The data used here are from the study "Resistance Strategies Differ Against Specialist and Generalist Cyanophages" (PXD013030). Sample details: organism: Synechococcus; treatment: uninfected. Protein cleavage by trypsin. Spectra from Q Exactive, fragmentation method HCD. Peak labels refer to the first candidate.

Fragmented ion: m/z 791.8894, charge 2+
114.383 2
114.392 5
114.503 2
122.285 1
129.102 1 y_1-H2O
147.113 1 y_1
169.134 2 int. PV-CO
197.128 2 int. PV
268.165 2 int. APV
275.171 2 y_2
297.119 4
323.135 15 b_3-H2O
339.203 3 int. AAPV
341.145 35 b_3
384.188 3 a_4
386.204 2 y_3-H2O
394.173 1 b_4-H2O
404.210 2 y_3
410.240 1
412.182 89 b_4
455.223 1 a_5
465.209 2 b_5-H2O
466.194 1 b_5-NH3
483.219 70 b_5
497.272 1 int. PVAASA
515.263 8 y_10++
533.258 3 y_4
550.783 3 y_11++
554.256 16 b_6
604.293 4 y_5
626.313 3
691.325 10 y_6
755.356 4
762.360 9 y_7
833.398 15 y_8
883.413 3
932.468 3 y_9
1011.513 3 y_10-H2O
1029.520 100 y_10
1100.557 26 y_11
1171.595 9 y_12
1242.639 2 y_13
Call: [-17.0265]-QTQAAAPVAASAEEQK
Estimated confidence: almost certain
Modifications: cyclisation to pyroglutamate on the N-terminus | Molecular formula: C66H107N19O26 | Theoretical neutral mass: 1581.7635 Da | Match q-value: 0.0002 | Order not fixed by the main ion series: Q1-Q3